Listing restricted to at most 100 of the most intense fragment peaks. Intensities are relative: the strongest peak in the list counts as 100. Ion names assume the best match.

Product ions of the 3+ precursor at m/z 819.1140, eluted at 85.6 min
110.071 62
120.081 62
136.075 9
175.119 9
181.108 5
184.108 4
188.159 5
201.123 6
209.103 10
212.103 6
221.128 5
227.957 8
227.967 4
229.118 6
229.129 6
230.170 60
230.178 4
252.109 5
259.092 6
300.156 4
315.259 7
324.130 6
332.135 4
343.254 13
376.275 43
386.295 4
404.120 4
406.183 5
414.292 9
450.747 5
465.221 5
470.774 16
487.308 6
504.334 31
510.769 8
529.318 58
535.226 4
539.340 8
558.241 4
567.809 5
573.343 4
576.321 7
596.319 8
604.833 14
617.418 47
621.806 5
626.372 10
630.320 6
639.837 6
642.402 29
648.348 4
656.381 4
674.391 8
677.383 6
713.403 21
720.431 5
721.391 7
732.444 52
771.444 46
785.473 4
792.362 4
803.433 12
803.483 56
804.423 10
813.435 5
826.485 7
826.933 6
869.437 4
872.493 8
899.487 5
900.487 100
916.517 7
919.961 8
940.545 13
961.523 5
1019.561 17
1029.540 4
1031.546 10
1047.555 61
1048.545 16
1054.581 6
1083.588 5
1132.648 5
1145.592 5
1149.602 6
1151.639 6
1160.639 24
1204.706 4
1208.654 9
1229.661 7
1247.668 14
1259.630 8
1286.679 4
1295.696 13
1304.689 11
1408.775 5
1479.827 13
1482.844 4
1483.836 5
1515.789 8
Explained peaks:
| m/z | ion |
|---|---|
| 376.275 | y1+ +K(tmt) |
| 504.334 | y2+ +Q |
| 617.418 | y3+ +I |
| 732.444 | y4+ +D |
| 803.483 | y5+ +A |
| 940.545 | y6+ +H |
| 470.774 | y6++ |
| 1054.581 | y7+ +N |
| 1151.639 | y8+ +P |
| 576.321 | y8++ |
| 1208.654 | y9+ +G |
| 604.833 | y9++ |
| 1295.696 | y10+ +S |
| 648.348 | y10++ |
| 1408.775 | y11+ +I |
| 343.254 | b1+ +(tmt)-L |
| 414.292 | b2+ +A |
| 529.318 | b3+ +D |
| 642.402 | b4+ +L |
| 771.444 | b5+ +E |
| 900.487 | b6+ +E |
| 1047.555 | b7+ +F |
| 1160.639 | b8+ +I |
| 1247.668 | b9+ +S |
| 1304.689 | b10+ +G |
| 1515.789 | b12+ +PN |
| 826.933 | b13++ +H |
| 919.961 | b15++ +AD |
| 487.308 | y2-NH3+ |
| 785.473 | y5-H2O+ |
| 567.809 | y8-NH3++ |
| 596.319 | y9-NH3++ |
| 639.837 | y10-NH3++ |
| 1029.540 | b7-H2O+ |
| 1229.661 | b9-H2O+ |
| 1286.679 | b10-H2O+ |
| 315.259 | a1+ |
| 386.295 | a2+ |
| 872.493 | a6+ |
| 1019.561 | a7+ |
| 1132.648 | a8+ |
| 813.435 | prec-NH3+++ |
| 181.108 | int HA-CO |
| 184.108 | int PN-CO |
| 201.123 | int IS |
| 209.103 | int HA |
| 212.103 | int PN |
| 229.118 | int DL |
| 252.109 | int NH |
| 259.092 | int EE |
| 300.156 | int ADL |
| 324.130 | int HAD |
| 406.183 | int GPNH |
| 535.226 | int PNHAD |
| 110.071 | Imm-H |
| 120.081 | Imm-F |
| 230.170 | cleaved tag |
Plausible peptides:
* (tmt)-LADLEEFISGPNHADIQK(tmt) (prob. 0.99)
Calculated monoisotopic mass: 2454.3160 Da; Mass error: +1.7 ppm; Explained intensity: 78%; Bonds covered: 17 of 17; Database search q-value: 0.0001; Source protein: Clathrin heavy chain (Chc, P29742); Location: 1184-1201; Measured neutral mass: 2454.320 Da; Order not shown by the fragments: none

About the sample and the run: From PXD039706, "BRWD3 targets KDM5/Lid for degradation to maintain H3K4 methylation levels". The sample material stems from Drosophila melanogaster. Recorded for this sample: material: embryos; time: 18-24 h after egg laying; extract: anti-HA immunoprecipitation; mixed conditions: BRWD3-HA IP and Oregon-R control IP, 3 replicates each. Enzyme used for proteolysis: trypsin. Instrument used: Orbitrap Fusion. Fragmentation used: HCD.